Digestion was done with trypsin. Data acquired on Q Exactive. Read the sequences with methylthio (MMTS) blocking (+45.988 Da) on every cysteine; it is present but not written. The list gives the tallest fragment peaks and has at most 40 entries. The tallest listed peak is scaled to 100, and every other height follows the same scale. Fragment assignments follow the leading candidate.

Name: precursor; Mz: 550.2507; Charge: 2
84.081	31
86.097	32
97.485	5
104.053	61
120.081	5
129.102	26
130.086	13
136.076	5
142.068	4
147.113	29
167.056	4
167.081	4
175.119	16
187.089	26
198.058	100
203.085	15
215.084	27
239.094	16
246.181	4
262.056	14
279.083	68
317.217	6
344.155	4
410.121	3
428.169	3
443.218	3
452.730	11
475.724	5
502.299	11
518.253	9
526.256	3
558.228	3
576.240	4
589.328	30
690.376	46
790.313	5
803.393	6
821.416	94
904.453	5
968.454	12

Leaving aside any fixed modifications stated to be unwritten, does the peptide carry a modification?
Affirmative: oxidation on M2.

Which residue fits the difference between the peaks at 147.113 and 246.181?
The interval measures 99.068 and matches valine (V), residue mass 99.068.

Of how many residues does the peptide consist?
It has 10 residues.

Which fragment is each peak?
821.416 [y8]; 279.083 [b2]; 104.053 [Imm-M]; 690.376 [y7]; 84.081 [Imm-K-NH3]; 589.328 [y6]; 147.113 [y1]; 215.084 [b2-CH4SO]; 129.102 [y1-H2O]; 130.086 [y1-NH3]; 968.454 [y9]; 502.299 [y5]; 518.253 [parent-CH4SO^2]; 317.217 [y3]; 904.453 [y9-CH4SO]; 475.724 [y9-H2O^2]; 246.181 [y2]; 344.155 [int SGQA]; 410.121 [b3]

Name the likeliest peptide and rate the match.
1) MM[Oxidation]MTSGQAVK [very strong, 98%]

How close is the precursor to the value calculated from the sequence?
The calculated m/z is 550.2509, so the error is -0.3 ppm.

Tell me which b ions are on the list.
b2 and b3.

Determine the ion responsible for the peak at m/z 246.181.
m/z: 246.181 | Ion: y2 | Description: the last 2 residues (VK), charge 1+